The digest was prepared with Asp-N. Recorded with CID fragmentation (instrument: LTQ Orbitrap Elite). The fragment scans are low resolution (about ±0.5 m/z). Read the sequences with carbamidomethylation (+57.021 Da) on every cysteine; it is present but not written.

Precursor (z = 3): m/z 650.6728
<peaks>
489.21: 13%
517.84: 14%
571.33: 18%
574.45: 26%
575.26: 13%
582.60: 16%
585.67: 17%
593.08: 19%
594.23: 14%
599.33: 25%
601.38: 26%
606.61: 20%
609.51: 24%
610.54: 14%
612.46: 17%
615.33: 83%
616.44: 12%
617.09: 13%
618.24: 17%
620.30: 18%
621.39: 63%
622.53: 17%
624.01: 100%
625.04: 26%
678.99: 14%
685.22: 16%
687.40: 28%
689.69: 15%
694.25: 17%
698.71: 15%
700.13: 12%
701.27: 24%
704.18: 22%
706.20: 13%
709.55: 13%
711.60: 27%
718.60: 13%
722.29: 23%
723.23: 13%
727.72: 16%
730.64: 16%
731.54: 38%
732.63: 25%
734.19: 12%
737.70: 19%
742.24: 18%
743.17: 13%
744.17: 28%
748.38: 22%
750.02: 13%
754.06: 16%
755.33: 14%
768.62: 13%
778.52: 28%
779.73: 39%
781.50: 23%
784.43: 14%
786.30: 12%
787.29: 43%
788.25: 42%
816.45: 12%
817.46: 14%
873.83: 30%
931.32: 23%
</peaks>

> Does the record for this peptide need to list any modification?
No modification to report.

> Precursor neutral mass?
That works out to 1948.997 Da: (m/z − 1.00728) × 3.

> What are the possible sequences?
DIHQGQVKQIVGGTLGNDA, probability 99%

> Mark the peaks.
489.21 is y5; 517.84 is b9^2; 574.45 is b10^2; 621.39 is b18^3; 624.01 is b11^2; 704.18 is y8; 731.54 is b14^2; 778.52 is b7; 816.45 is b16^2; 873.83 is b17^2

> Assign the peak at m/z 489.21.
The ion at m/z 489.21 is y5, corresponding to the last 5 residues (LGNDA), charge 1+.

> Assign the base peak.
Peak at m/z 624.01, assigned b11^2: the first 11 residues (DIHQGQVKQIV), charge 2+.